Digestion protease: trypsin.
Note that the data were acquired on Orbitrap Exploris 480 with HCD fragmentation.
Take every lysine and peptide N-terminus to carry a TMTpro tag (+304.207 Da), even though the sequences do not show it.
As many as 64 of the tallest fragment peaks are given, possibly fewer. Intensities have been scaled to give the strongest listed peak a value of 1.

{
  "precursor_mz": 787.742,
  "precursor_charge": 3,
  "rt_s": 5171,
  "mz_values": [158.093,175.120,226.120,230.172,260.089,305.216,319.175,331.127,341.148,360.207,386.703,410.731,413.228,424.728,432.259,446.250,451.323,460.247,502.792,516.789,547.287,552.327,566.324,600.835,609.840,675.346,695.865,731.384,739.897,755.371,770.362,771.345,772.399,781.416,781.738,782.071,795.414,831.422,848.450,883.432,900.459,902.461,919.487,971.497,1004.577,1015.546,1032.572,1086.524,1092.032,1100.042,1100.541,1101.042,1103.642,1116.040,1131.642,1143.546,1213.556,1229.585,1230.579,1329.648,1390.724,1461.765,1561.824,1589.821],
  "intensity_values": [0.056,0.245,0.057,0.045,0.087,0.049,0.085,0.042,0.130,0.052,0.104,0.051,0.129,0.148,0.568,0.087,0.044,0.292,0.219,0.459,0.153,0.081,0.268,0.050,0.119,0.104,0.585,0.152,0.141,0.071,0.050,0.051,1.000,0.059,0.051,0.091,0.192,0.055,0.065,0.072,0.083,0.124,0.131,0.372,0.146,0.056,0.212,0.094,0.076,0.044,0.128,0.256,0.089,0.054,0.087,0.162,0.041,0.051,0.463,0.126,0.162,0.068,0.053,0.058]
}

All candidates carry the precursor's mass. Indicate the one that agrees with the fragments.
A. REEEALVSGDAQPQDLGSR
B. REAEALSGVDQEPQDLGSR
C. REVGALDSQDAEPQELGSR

Candidate A: REEEALVSGDAQPQDLGSR. Totals of matched b and y ions: 29 for A, 9 for B and 4 for C.

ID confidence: near certain
Peak labels:
m/z 158.093: y1-NH3+
m/z 175.120: y1+
m/z 226.120: internal-QP
m/z 260.089: internal-SGD
m/z 305.216: whole tag
m/z 319.175: y3+
m/z 331.127: internal-SGDA
m/z 341.148: internal-PQD
m/z 360.207: b3++
m/z 386.703: y7++
m/z 424.728: b4++
m/z 432.259: y4+
m/z 460.247: b5++
m/z 516.789: b6++
m/z 547.287: y5+
m/z 566.324: b7++
m/z 600.835: b8-H2O++
m/z 609.840: b8++
m/z 675.346: y6+
m/z 695.865: b10++
m/z 731.384: b11++
m/z 755.371: y7-NH3+
m/z 772.399: y7+
m/z 781.738: parent-H2O+++
m/z 782.071: parent-NH3+++
m/z 795.414: b12++
m/z 831.422: b4-NH3+
m/z 848.450: b4+
m/z 883.432: y8-NH3+
m/z 900.459: y8+
m/z 902.461: b5-NH3+
m/z 919.487: b5+
m/z 971.497: y9+
m/z 1004.577: a6+
m/z 1015.546: b6-NH3+
m/z 1032.572: b6+
m/z 1086.524: y10+
m/z 1103.642: a7+
m/z 1131.642: b7+
m/z 1143.546: y11+
m/z 1213.556: y12-NH3+
m/z 1230.579: y12+
m/z 1329.648: y13+
m/z 1390.724: b10+
m/z 1461.765: b11+
m/z 1561.824: a12+
m/z 1589.821: b12+